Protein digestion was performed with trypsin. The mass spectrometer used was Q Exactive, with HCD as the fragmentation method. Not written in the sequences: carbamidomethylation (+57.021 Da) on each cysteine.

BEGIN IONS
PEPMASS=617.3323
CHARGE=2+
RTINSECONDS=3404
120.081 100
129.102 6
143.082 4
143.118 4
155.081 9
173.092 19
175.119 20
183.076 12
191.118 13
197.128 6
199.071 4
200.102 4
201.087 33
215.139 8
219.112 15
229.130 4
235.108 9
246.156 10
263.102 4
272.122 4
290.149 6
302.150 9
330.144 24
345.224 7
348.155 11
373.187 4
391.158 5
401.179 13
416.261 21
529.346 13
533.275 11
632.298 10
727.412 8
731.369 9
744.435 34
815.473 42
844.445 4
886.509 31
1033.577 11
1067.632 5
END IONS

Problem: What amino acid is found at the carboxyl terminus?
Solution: Arginine (R).

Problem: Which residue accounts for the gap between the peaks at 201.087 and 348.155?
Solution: A residue mass of 147.068, that of phenylalanine (F), matches the observed gap of 147.068.

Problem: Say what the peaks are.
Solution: [(175.119, "y1 +R"), (246.156, "y2 +A"), (345.224, "y3 +V"), (416.261, "y4 +A"), (529.346, "y5 +I"), (744.435, "y7 +QS"), (815.473, "y8 +A"), (886.509, "y9 +A"), (1033.577, "y10 +F"), (201.087, "b2 +EA"), (348.155, "b3 +F"), (229.130, "y2-NH3"), (727.412, "y7-NH3"), (183.076, "b2-H2O"), (330.144, "b3-H2O"), (401.179, "b4-H2O"), (173.092, "a2"), (143.082, "internal AA"), (191.118, "internal AF-CO"), (200.102, "internal AQ"), (219.112, "internal AF"), (290.149, "internal AFA"), (120.081, "F immonium")]

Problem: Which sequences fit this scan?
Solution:
1) EAFAAQSIAVAR, 0.99

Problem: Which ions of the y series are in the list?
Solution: y1, y2, y3, y4, y5, y7, y8, y9 and y10.

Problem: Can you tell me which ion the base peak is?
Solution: The peak at m/z 120.081 belongs to F immonium, i.e. the immonium ion of phenylalanine.

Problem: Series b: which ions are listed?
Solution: b2 and b3.

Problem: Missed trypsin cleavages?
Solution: No missed cleavages.